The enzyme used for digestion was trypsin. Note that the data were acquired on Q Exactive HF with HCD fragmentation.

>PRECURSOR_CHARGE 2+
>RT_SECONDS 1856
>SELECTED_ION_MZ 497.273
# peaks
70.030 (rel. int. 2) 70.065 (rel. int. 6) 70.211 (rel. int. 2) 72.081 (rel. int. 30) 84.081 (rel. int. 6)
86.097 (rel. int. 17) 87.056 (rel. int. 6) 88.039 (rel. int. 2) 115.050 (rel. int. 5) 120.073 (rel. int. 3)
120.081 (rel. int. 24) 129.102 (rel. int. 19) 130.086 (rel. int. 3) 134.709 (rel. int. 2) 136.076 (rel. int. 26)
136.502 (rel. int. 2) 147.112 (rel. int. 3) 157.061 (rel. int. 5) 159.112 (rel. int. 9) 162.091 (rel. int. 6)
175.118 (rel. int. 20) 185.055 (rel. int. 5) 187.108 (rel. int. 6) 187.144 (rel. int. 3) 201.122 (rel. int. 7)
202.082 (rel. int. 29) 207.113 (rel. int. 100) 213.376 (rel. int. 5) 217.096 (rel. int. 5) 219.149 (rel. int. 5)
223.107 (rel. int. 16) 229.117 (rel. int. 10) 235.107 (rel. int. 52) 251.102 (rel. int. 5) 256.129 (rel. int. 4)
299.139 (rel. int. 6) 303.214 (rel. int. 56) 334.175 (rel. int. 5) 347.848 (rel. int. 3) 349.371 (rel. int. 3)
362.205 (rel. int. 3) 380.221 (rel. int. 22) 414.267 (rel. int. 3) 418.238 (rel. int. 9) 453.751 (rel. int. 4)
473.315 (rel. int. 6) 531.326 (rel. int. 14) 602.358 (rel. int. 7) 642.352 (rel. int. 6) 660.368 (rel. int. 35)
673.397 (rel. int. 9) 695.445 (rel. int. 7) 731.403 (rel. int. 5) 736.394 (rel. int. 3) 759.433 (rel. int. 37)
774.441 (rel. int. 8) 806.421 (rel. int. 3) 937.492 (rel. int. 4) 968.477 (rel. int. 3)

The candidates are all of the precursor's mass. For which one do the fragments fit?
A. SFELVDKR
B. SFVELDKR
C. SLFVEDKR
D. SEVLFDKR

B, sequence SFVELDKR. Totals of matched b and y ions: 7 for A, 10 for B, 5 for C and 4 for D.

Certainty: 99%
Peaks accounted for: 72.081 (Imm-V), 84.081 (Imm-K-NH3), 86.097 (Imm-L/I), 88.039 (Imm-D), 120.081 (Imm-F), 175.118 (y1), 201.122 (int VE-CO), 207.113 (a2), 217.096 (b2-H2O), 229.117 (int VE), 235.107 (b2), 303.214 (y2), 334.175 (b3), 380.221 (y6(2+)), 418.238 (y3), 453.751 (y7(2+)), 531.326 (y4), 642.352 (y5-H2O), 660.368 (y5), 759.433 (y6)
Likely also present: SNVSYYTAEGLKR, charge 3, m/z 496.59; its peaks: 202.082 (b2), 473.315 (y4), 602.358 (y5), 673.397 (y6), 774.441 (y7)